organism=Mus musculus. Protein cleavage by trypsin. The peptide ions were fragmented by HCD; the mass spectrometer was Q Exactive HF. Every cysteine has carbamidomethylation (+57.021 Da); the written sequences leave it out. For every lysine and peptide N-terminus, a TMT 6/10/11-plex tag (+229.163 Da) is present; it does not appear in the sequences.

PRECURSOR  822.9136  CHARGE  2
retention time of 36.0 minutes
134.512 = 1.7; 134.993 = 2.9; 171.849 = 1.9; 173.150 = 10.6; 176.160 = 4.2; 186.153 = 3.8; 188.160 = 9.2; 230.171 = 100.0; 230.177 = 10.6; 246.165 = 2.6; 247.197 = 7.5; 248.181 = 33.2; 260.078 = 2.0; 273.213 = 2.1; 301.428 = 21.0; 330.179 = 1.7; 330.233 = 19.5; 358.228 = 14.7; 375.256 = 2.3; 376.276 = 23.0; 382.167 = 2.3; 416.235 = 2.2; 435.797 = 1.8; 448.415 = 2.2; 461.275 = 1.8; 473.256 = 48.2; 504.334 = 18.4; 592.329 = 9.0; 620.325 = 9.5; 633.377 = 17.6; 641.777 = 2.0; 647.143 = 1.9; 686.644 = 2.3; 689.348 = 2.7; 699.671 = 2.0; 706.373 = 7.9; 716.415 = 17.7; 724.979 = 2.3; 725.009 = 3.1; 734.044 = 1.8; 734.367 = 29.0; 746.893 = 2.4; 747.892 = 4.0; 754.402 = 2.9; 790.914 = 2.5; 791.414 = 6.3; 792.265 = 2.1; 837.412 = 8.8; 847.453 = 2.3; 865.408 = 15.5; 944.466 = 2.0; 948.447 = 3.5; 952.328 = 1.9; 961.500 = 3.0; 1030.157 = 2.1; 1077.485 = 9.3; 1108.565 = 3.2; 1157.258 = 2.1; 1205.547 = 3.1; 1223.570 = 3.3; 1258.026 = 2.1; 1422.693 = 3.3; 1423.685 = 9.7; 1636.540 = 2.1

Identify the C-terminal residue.
K, that is, lysine.

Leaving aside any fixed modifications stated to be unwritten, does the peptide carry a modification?
Yes, oxidation on M6.

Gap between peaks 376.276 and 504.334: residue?
The gap amounts to 128.058; the matching residue is glutamine (Q) at residue mass 128.059.

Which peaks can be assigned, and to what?
376.276 is y1 | 504.334 is y2 | 633.377 is y3 | 358.228 is b1 | 473.256 is b2 | 620.325 is b3 | 734.367 is b4 | 865.408 is b5 | 716.415 is y4-CH4SO | 847.453 is y5-CH4SO | 961.500 is y6-CH4SO | 1108.565 is y7-CH4SO | 948.447 is b6-CH4SO | 1077.485 is b7-CH4SO | 1205.547 is b8-CH4SO | 330.233 is a1 | 592.329 is a3 | 706.373 is a4 | 837.412 is a5 | 790.914 is parent-CH4SO^2 | 230.171 is tag ion

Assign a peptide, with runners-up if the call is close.
QDFNMM[Oxidation]EQK
Probability correct: 0.98
Close rivals: n/a

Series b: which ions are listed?
b1, b2, b3, b4 and b5.

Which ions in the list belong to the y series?
y1, y2 and y3.

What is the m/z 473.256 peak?
m/z 473.256, ion b2, the first 2 residues (QD), charge 1+.